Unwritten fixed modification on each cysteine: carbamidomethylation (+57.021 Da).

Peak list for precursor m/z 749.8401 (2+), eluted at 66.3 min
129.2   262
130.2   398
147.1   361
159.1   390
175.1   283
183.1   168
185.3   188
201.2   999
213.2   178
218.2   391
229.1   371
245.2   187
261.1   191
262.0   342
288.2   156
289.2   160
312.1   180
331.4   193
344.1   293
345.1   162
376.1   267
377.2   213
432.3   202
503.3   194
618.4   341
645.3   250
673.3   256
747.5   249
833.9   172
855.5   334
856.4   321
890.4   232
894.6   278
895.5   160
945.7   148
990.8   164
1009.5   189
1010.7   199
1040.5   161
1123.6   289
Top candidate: DIM(ox)NDFEDATIAK, 0.99
Modified residues: oxidation on M3; Calculated monoisotopic mass: 1497.6657 Da; Error: -0.1 ppm; Matched intensity: 45%
Labelled peaks: 201.2 a2, 218.2 y2, 229.1 b2, 147.1 y1, 618.4 y6, 1123.6 y10, 894.6 y8, 376.1 b3, 129.2 y1-H2O, 747.5 y7, 432.3 y4, 503.3 y5, 331.4 y3, 1009.5 y9, 895.5 y8 isotope

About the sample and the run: Organism of origin: Mycolicibacterium smegmatis. Recorded for this sample: material: whole cells; medium: Middlebrook 7H9; time: mid-exponential phase (OD600 0.8); genotype: nagA deletion mutant. The sample was digested using trypsin. Acquired on Orbitrap Fusion. MS2 resolution: low (0.5 m/z tolerance).